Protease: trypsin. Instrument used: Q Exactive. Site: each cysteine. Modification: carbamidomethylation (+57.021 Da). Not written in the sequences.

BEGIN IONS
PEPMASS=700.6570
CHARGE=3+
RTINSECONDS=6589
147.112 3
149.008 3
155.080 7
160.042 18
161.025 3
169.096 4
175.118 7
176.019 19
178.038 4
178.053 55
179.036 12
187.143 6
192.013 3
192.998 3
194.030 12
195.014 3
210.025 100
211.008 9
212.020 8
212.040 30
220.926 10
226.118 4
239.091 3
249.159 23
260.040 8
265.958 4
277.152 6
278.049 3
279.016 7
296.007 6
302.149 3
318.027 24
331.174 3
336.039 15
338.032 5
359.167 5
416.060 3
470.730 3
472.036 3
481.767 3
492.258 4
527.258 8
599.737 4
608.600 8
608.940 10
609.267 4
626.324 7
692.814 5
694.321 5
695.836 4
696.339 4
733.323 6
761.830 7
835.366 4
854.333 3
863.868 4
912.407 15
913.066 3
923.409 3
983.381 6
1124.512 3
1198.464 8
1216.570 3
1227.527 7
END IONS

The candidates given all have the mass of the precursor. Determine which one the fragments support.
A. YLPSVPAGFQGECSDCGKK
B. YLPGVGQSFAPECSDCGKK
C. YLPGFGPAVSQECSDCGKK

Candidate C: YLPGFGPAVSQECSDCGKK.

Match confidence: almost certain
Peak annotations: y1 (147.112); y4 (492.258); y6 (694.321); y7 (854.333); y8 (983.381); y10 (1198.464); y10(2+) (599.737); y13(2+) (733.323); y14(2+) (761.830); y15(2+) (835.366); y16(2+) (863.868); y17(2+) (912.407); y17(3+) (608.600); b2 (277.152); a2 (249.159); y17(3+) isotope (608.940)